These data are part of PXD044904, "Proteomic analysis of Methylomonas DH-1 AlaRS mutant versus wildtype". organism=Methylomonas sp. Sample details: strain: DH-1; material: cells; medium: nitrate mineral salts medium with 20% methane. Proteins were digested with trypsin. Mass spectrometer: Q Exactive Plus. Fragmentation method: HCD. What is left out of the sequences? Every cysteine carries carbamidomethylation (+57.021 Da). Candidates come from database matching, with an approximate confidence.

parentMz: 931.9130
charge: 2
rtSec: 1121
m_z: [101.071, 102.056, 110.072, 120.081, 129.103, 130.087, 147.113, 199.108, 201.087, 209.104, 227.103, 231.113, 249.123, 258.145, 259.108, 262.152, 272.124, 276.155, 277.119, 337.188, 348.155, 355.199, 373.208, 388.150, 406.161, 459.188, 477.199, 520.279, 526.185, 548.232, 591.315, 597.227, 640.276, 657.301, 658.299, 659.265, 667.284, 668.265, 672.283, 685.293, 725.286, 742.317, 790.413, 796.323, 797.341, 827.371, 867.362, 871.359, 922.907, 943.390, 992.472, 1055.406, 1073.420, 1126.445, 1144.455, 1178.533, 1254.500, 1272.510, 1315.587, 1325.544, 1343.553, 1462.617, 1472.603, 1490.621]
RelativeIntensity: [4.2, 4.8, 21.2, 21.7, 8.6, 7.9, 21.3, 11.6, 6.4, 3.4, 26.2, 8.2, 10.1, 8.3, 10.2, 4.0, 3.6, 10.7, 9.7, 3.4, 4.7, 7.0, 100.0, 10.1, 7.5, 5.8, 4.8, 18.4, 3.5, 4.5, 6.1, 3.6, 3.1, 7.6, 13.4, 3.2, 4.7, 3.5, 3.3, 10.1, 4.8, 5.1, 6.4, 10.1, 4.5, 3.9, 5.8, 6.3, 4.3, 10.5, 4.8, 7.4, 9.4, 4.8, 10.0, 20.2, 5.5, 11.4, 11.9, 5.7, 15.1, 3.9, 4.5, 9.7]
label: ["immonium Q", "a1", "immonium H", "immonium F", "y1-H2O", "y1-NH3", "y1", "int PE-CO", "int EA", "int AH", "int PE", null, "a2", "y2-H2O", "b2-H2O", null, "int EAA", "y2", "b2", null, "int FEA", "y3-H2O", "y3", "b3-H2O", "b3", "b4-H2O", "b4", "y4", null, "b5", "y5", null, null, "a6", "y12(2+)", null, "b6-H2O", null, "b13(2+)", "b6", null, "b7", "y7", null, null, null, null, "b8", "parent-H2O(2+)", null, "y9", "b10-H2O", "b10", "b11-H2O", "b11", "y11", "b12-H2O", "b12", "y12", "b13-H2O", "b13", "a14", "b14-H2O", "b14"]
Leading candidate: EFEAAHGESDAQAFPEK (99%)
Theoretical neutral mass: 1861.8119 Da | Precursor mass error: -0.2 ppm | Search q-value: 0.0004 | Measured neutral mass: 1861.811 Da | Residues the ladder does not order: E1-F2, S9-D10